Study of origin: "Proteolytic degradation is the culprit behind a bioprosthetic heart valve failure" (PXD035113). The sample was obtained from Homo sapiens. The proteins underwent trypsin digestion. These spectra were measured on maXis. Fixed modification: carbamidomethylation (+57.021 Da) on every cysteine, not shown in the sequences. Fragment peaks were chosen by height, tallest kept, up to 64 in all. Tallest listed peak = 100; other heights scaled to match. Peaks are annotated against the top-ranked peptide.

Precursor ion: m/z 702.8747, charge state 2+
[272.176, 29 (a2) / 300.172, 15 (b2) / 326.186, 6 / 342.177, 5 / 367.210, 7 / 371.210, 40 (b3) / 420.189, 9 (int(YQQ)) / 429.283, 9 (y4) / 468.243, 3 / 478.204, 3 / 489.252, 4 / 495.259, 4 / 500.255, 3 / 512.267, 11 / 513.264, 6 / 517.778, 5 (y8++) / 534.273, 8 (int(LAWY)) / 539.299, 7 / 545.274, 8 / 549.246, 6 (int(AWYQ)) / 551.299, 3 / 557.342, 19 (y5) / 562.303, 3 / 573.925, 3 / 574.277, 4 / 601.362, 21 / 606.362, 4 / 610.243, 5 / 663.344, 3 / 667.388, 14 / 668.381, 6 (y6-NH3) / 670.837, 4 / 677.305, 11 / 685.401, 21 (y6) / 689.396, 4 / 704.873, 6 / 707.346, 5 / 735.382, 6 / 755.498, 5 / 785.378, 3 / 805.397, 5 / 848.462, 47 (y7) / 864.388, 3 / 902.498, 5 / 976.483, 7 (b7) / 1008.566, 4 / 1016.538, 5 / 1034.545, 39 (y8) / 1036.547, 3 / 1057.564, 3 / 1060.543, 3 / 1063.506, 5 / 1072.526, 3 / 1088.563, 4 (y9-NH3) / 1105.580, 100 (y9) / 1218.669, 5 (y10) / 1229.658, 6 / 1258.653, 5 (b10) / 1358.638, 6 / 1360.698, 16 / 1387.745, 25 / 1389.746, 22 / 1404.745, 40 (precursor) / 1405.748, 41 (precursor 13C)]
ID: WLAWYQQKPGK 0.99
Chemical formula: C69H97N17O15
Calculated mass: 1403.7350 Da
Precursor error: -0.1 ppm
Bond coverage: 8 of 10
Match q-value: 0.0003
Termini: one end was not made by the enzyme
Stretches of unproven order: K8-G10